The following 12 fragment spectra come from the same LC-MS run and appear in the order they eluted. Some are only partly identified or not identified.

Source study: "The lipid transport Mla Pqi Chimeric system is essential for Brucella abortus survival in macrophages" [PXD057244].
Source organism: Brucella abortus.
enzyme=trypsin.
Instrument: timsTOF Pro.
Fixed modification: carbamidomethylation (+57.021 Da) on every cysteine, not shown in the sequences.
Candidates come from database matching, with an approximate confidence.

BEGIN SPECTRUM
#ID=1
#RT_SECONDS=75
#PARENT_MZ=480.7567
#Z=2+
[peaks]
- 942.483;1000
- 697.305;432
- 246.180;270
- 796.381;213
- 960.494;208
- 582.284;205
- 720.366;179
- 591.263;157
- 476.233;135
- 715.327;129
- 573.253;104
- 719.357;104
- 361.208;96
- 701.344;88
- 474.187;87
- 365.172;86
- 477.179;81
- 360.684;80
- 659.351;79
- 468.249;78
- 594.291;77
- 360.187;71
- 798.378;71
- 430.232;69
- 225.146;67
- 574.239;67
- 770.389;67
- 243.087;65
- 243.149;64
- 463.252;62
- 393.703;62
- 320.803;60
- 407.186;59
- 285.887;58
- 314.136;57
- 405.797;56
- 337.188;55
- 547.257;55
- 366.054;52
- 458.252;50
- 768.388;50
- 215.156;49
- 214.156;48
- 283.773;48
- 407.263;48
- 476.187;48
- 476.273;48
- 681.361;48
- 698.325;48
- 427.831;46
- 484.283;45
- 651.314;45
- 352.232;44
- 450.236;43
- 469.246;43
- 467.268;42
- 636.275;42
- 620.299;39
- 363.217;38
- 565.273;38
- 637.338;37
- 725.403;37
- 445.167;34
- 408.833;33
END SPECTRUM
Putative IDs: no peptide assigned
Precursor neutral mass: 959.499 Da

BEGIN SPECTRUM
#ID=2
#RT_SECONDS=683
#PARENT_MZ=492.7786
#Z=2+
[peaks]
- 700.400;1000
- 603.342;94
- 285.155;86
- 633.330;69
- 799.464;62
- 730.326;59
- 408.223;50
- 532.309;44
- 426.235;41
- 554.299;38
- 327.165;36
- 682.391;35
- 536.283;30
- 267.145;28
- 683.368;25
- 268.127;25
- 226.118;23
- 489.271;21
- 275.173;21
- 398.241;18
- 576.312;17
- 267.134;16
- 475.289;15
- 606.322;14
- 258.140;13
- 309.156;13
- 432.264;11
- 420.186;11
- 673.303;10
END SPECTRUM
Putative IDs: none found
Precursor neutral mass: 983.543 Da

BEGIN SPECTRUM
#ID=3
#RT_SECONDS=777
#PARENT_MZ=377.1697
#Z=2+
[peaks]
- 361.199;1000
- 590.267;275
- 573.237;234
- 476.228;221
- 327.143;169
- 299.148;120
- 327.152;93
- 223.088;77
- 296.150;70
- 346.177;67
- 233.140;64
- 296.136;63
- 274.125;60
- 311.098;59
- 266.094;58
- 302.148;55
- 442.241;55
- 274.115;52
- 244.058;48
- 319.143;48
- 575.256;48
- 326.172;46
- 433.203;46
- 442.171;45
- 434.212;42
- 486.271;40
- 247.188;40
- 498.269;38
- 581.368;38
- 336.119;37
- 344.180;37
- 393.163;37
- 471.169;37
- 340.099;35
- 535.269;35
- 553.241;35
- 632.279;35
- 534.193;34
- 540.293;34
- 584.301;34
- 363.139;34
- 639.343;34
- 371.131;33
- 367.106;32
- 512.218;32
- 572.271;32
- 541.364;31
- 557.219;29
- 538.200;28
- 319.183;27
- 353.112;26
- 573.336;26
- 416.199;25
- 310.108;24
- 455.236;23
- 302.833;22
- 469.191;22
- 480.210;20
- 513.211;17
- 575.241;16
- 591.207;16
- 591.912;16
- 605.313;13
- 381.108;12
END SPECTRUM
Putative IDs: not identified
Precursor neutral mass: 752.325 Da

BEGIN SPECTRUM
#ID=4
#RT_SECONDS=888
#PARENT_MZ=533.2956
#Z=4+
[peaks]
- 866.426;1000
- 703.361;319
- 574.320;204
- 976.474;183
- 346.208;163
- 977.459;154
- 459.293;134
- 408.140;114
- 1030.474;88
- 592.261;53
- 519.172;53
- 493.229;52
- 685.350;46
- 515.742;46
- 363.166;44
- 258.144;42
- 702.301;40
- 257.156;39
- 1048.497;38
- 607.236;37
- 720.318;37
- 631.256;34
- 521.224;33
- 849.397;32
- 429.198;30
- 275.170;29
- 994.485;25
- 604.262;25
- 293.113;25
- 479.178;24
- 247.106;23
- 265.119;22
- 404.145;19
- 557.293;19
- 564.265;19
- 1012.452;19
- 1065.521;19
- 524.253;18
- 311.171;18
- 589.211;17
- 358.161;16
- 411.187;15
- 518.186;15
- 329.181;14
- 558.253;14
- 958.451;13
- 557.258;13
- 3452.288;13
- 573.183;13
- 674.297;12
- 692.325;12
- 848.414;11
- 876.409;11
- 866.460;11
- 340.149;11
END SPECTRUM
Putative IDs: no confident match
Precursor neutral mass: 2129.153 Da
A peptide near this m/z would explain some peaks: AQYEDIAQK (2+), giving y2 275.170, y3 346.208, b3 363.166, y4 459.293, y5 574.320, b5 607.236, y6 703.361, b6 720.318, y7 866.426, y8 994.485

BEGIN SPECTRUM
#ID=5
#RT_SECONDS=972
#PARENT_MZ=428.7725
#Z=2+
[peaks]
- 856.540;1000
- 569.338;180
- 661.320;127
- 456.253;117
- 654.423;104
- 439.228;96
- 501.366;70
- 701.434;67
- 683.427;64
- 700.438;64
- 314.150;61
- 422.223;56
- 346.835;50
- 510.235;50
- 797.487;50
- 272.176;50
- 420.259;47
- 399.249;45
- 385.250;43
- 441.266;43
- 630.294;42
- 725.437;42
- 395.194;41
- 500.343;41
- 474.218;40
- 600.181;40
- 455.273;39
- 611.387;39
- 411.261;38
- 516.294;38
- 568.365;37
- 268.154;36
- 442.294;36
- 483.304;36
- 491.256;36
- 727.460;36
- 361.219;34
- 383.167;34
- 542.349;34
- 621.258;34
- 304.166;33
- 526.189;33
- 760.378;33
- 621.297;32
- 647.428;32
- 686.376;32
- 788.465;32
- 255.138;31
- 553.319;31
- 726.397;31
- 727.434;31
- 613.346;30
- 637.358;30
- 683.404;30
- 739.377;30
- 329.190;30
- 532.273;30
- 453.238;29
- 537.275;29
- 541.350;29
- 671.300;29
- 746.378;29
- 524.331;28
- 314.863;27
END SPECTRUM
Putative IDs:
* RAEVLLR: very low, 35%
* something else: moderate, 65%
Precursor neutral mass: 855.530 Da
Fragment matches:
  700.438 y6
  456.253 b4
  569.338 b5
  611.387 y5-H2O
  683.404 y6-NH3
  439.228 b4-NH3
  329.190 a3
  541.350 a5
  420.259 prec-NH3(2+)
  856.540 prec

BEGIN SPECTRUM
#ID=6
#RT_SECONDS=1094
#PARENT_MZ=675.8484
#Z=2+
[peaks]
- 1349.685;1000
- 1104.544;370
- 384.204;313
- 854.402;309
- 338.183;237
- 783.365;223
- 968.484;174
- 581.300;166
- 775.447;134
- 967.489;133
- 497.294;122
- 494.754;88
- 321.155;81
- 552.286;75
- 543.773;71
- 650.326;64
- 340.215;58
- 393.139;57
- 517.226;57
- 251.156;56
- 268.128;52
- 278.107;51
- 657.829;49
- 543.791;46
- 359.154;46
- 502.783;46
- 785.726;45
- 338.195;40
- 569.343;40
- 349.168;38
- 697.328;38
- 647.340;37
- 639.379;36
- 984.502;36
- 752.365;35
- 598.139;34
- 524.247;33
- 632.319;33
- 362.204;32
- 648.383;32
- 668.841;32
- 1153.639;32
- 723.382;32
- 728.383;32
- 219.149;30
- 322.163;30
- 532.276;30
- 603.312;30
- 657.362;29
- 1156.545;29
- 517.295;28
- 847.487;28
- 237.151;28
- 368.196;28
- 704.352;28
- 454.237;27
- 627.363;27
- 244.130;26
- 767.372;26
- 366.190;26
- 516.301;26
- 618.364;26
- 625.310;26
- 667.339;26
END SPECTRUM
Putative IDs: no reliable match
Precursor neutral mass: 1349.682 Da

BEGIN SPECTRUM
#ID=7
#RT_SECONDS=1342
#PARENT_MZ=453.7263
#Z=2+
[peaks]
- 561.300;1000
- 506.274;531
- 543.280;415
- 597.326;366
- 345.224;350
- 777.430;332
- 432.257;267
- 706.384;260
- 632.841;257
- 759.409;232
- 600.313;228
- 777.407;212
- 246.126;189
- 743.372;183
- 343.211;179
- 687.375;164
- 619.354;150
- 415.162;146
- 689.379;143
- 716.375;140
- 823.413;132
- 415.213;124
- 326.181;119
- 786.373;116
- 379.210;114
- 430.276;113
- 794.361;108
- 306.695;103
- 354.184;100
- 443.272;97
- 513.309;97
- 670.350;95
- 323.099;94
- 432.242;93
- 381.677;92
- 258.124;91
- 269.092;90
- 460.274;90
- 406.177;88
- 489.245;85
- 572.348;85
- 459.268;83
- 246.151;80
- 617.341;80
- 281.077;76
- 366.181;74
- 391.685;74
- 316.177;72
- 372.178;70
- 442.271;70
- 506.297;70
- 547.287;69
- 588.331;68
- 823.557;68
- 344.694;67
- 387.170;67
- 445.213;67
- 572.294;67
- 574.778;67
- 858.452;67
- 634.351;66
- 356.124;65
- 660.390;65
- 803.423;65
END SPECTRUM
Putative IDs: unknown
Precursor neutral mass: 905.438 Da

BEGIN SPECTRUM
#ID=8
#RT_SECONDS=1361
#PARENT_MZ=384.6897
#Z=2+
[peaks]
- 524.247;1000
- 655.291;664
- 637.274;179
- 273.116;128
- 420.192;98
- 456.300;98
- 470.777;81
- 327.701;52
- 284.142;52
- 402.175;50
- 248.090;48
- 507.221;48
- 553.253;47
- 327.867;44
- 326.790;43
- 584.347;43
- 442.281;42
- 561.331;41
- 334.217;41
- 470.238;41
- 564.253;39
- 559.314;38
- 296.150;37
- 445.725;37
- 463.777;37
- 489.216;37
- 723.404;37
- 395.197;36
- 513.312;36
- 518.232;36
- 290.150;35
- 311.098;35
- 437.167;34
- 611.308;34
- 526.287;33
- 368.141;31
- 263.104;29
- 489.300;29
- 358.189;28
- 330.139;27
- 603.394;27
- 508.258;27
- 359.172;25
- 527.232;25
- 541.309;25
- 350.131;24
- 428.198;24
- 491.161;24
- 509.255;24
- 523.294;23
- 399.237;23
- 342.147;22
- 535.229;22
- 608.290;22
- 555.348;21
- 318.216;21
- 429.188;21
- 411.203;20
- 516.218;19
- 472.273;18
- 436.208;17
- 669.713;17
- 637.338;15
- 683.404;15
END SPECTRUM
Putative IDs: unidentified
Precursor neutral mass: 767.365 Da

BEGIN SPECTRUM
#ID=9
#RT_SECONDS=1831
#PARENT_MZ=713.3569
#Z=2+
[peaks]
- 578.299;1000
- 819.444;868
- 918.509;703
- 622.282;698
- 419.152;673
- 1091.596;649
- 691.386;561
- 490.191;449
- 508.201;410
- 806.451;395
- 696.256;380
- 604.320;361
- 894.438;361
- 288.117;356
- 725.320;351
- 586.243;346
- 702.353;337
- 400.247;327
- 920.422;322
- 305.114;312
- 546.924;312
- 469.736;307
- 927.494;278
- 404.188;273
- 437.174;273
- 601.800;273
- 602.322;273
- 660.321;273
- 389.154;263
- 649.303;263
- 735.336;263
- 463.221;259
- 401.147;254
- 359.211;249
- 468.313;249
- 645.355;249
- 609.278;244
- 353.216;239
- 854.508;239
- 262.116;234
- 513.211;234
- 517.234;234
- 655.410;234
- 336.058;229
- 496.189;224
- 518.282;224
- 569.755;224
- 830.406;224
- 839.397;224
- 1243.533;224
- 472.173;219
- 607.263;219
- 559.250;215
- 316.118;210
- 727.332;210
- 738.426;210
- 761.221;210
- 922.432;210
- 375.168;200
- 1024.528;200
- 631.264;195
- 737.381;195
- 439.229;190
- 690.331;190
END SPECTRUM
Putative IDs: unknown
Precursor neutral mass: 1424.699 Da

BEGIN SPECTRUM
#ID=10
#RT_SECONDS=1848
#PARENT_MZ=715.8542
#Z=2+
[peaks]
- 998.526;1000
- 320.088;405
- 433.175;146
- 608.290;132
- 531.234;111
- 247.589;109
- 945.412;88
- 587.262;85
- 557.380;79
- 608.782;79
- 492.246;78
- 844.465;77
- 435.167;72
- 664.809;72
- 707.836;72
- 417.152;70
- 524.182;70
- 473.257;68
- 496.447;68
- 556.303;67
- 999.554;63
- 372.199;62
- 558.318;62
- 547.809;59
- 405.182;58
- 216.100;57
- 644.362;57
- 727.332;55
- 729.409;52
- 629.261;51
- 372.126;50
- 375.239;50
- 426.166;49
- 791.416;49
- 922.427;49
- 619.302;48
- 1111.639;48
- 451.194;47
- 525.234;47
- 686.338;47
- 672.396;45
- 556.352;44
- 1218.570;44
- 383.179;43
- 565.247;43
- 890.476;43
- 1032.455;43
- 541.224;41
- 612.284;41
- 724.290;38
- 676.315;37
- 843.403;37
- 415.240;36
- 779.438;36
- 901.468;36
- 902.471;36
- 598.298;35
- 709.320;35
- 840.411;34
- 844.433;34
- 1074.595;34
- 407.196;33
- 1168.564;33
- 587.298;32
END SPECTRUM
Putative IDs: none found
Precursor neutral mass: 1429.694 Da

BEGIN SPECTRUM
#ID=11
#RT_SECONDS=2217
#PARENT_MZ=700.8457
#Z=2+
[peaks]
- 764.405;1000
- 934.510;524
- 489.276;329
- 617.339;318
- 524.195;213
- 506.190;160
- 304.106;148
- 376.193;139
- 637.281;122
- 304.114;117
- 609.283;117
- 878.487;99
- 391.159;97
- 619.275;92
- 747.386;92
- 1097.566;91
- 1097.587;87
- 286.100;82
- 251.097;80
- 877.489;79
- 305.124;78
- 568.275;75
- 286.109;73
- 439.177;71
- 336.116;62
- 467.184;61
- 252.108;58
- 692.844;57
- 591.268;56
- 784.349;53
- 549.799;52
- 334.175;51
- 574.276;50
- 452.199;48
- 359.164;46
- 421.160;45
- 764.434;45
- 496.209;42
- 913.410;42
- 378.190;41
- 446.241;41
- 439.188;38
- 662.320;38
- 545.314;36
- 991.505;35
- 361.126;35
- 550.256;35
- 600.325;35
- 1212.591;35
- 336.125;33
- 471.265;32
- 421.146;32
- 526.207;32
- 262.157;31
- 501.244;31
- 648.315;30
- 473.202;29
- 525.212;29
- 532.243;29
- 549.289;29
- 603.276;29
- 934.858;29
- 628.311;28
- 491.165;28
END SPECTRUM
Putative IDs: none found
Precursor neutral mass: 1399.677 Da

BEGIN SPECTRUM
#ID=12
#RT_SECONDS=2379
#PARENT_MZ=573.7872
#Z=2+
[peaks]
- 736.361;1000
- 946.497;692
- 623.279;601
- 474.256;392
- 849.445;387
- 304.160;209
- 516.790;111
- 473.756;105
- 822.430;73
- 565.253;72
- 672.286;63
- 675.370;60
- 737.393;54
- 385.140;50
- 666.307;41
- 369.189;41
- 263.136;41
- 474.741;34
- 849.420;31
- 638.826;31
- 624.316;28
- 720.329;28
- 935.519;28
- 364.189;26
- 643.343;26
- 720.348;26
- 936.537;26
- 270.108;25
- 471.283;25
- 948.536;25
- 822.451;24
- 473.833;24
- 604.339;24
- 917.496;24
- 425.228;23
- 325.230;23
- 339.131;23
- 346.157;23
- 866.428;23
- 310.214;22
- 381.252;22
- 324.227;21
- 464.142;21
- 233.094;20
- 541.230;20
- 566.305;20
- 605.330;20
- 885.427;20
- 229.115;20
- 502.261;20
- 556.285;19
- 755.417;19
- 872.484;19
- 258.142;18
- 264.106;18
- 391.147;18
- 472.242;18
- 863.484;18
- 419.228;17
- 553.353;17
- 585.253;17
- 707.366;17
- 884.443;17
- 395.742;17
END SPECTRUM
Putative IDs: none found
Precursor neutral mass: 1145.560 Da